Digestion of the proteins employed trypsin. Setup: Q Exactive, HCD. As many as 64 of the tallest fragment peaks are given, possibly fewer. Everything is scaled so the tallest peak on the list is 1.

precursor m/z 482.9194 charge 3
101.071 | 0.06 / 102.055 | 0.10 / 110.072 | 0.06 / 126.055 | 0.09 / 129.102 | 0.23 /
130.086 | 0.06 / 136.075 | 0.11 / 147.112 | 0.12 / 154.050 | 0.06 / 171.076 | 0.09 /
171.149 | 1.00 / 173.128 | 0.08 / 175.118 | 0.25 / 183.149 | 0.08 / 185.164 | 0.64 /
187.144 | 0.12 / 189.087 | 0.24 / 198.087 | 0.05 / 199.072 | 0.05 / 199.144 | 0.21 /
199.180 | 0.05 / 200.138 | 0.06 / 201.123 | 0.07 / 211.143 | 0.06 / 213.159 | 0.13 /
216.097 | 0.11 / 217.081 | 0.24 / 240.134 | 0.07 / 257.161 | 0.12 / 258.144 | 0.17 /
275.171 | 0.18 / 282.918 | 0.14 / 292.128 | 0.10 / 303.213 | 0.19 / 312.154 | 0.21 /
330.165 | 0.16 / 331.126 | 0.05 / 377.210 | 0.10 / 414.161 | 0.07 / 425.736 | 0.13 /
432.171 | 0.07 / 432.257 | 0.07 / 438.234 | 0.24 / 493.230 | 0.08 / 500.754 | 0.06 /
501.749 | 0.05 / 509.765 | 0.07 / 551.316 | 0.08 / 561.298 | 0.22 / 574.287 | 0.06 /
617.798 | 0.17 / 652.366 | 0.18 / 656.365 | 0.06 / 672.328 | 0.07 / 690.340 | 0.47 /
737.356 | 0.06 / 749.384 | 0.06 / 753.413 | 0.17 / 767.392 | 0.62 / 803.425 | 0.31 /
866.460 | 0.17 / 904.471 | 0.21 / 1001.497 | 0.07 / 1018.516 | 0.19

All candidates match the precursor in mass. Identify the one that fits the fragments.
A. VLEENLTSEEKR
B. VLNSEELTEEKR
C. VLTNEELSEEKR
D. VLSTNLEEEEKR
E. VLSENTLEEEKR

Candidate E. Per candidate, the matched b and y ions number 7 for A, 8 for B, 6 for C, 8 for D and 12 for E.

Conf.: confident
Assignments:
ion	m/z
immonium E	102.055
y1	175.118
a2	185.164
b2	213.159
y2	303.213
int LSE-18	312.154
int LSE	330.165
int SEN	331.126
int SENT	432.171
y3	432.257
y8-18^2	500.754
y8^2	509.765
y4	561.298
y9^2	574.287
y10^2	617.798
y5-18	672.328
y5	690.340
y6	803.425
y7	904.471
y8-17	1001.497
y8	1018.516